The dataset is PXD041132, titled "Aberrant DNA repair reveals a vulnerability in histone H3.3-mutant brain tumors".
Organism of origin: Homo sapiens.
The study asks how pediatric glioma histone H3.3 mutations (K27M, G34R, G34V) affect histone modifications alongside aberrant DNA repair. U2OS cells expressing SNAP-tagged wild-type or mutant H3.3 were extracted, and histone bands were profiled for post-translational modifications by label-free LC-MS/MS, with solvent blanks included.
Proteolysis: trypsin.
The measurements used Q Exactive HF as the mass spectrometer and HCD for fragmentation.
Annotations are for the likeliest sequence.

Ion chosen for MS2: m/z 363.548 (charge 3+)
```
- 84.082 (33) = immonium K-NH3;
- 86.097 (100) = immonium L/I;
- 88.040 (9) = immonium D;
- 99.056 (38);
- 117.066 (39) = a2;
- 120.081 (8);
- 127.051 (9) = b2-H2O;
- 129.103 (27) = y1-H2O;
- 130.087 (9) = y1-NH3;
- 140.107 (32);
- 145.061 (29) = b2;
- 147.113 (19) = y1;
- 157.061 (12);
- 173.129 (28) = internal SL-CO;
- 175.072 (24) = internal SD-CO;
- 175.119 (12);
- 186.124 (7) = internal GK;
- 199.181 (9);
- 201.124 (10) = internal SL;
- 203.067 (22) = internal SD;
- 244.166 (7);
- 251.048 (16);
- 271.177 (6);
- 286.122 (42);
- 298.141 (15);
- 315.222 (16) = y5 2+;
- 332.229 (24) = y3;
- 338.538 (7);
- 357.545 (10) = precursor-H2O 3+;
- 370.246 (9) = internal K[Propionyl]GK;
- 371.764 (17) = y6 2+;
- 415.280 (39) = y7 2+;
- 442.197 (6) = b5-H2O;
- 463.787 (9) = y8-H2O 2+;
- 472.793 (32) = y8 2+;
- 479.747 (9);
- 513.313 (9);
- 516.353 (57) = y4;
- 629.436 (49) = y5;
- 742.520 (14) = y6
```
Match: GSDSLIK[Propionyl]GKK (moderate); alternatively GSDSLIKGK[Propionyl]K (very low)
Positional isomers that this scan does not fully resolve.
Species: Homo sapiens